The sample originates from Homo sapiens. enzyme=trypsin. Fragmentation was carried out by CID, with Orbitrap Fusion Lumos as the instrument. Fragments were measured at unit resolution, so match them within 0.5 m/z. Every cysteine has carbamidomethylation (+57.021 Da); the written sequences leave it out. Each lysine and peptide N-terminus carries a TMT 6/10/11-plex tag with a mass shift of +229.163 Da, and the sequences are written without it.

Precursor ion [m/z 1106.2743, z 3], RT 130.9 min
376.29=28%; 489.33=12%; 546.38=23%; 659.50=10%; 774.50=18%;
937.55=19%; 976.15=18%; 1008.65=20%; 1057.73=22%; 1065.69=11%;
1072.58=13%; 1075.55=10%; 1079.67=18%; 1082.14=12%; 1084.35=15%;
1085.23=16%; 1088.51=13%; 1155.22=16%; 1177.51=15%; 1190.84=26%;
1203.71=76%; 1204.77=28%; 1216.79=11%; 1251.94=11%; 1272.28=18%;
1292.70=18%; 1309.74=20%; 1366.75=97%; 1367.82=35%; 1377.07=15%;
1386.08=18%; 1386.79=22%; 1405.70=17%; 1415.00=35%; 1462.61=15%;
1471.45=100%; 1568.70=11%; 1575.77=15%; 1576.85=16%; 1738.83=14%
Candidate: IYGPIESTIYPISGSSLDWAYDLGIK, 90%
PTMs: only the fixed ones; Monoisotopic mass: 3315.7684 Da; Mass error: +9.8 ppm; Backbone bonds with an ion: 11 of 25; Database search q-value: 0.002; Taxon: Homo sapiens; Termini: one end was not made by the enzyme
Ions assigned:
376.29=28% (y1); 489.33=12% (y2); 546.38=23% (y3); 659.50=10% (y4); 774.50=18% (y5);
937.55=19% (y6); 976.15=18% (y16 2+); 1008.65=20% (y7); 1057.73=22% (y17 2+); 1065.69=11% (?);
1072.58=13% (b8-H2O); 1075.55=10% (?); 1079.67=18% (?); 1082.14=12% (?); 1084.35=15% (?);
1085.23=16% (?); 1088.51=13% (?); 1155.22=16% (b19 2+); 1177.51=15% (?); 1190.84=26% (b20 2+);
1203.71=76% (b9); 1204.77=28% (b9 isotope); 1216.79=11% (?); 1251.94=11% (?); 1272.28=18% (b21 2+);
1292.70=18% (y9-NH3); 1309.74=20% (y9); 1366.75=97% (b10); 1367.82=35% (b10 isotope); 1377.07=15% (?);
1386.08=18% (b23 2+); 1386.79=22% (?); 1405.70=17% (b24-H2O 2+ or y10-NH3); 1415.00=35% (b24 2+); 1462.61=15% (?);
1471.45=100% (b25 2+); 1568.70=11% (?); 1575.77=15% (?); 1576.85=16% (b12); 1738.83=14% (?)